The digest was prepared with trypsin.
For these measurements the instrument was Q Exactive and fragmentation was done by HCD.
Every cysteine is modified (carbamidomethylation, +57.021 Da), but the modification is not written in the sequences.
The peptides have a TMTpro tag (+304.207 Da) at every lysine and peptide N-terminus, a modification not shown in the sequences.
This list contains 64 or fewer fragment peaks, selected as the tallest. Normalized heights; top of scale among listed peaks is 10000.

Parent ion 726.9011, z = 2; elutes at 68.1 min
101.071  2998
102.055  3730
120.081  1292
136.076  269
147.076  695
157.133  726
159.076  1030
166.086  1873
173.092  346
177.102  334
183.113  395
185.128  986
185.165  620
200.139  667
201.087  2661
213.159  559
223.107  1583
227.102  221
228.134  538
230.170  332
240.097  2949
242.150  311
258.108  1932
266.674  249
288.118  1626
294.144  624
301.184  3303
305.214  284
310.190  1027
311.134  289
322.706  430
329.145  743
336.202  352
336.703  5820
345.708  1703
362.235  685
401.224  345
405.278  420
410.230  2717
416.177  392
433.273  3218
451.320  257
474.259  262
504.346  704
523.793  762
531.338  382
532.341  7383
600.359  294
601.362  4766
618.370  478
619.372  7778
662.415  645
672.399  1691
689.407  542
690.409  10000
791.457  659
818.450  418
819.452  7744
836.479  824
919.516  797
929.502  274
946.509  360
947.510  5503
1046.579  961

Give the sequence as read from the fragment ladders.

Precursor m/z = 726.9011, charge = 2+, neutral mass = 1451.788 Da.

Stepping through the y ions from the C-terminus, beginning from water plus a proton (19.018):
y1 166.086: +147.068 = F
y2 223.107: +57.021 = G
y3 294.144: +71.037 = A
Step from the last y ion to MH+: 1158.65 = a gap of unknown composition

The b-ion series, read from the N-terminus, with a start of 1.007 (one proton):
b1 362.235: +361.228 = G with the terminal +304.21
b2 433.273: +71.038 = A
b3 532.341: +99.068 = V
b4 619.372: +87.031 = S
b5 690.409: +71.037 = A
b6 819.452: +129.043 = E
b7 947.510: +128.058 = Q
b8 1046.579: +99.069 = V

From b 1046.579, y 294.144 and the neutral mass: 113.08 = L/I

Spectrum assigned to GAVSAEQVIAGF (calc. 1451.794 Da). Telling L from I takes more than these masses.

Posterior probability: 0.99
Peak annotations: 101.071: imm Q | 102.055: imm E | 120.081: imm F | 157.133: internal IA-CO | 159.076: internal SA | 166.086: y1 | 173.092: internal AE-CO | 185.128: internal IA | 185.165: internal VI-CO | 200.139: internal QV-CO | 201.087: internal AE | 213.159: internal VI | 223.107: y2 | 228.134: internal QV | 240.097: internal EQ-H2O | 242.150: internal IAG | 258.108: internal EQ | 288.118: internal SAE | 294.144: y3 | 305.214: whole tag | 311.134: internal AEQ-H2O | 329.145: internal AEQ | 362.235: b1 | 405.278: a2 | 416.177: internal SAEQ | 433.273: b2 | 504.346: a3 | 532.341: b3 | 601.362: b4-H2O | 619.372: b4 | 662.415: a5 | 672.399: b5-H2O | 690.409: b5 | 791.457: a6 | 819.452: b6 | 919.516: a7 | 929.502: b7-H2O | 947.510: b7 | 1046.579: b8